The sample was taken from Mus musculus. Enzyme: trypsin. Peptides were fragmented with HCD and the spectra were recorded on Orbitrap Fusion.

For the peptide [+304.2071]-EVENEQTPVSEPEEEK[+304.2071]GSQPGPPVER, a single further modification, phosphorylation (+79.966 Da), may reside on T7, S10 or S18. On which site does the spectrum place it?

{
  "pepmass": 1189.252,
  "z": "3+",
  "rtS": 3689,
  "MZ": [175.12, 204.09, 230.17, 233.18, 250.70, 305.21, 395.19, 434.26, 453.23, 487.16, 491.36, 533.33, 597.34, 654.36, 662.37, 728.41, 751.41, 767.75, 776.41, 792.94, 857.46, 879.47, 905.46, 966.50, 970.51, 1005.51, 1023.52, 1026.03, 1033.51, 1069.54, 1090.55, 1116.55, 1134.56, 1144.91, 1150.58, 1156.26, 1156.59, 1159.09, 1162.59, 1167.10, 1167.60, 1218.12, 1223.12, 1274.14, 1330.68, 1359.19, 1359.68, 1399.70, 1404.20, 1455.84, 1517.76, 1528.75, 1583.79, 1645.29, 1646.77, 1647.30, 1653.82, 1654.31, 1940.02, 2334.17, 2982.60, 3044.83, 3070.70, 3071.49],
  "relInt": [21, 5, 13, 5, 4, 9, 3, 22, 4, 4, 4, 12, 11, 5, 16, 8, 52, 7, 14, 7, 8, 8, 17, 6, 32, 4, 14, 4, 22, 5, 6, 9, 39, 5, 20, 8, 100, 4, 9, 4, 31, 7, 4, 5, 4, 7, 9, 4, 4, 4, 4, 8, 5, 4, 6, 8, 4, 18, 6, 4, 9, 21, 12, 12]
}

The fragment evidence, b7 at 1134.56 and b9 at 1330.68, agrees with S10 but not with T7. Supporting ion data: y13^2 at 857.46, y15^2 at 970.51 and y10 at 1023.52. Fit: S10, not S18. The residue carrying it is S10: [+304.2071]-EVENEQTPVS[+79.9663]EPEEEK[+304.2071]GSQPGPPVER.

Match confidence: 99%
Identified fragments: {"175.12": "y1", "305.21": "whole tag", "434.26": "b1", "533.33": "b2", "597.34": "y5", "654.36": "y6", "662.37": "b3", "728.41": "y11^2", "751.41": "y7", "776.41": "b4", "792.94": "y12^2", "857.46": "y13^2", "879.47": "y8", "905.46": "b5", "966.50": "y9", "970.51": "y15^2", "1005.51": "y10-H2O", "1023.52": "y10", "1026.03": "y16-H2O^2", "1033.51": "b6", "1069.54": "y17-H3PO4^2", "1116.55": "b7-H2O", "1134.56": "b7", "1156.59": "p-H3PO4^3", "1167.60": "y19-H3PO4^2", "1218.12": "y20-H3PO4^2", "1223.12": "b16-H3PO4^2", "1330.68": "b9", "1399.70": "b10-H3PO4", "1517.76": "y25-H3PO4^2", "1528.75": "b11-H3PO4", "1940.02": "y15", "2334.17": "y19-H3PO4"}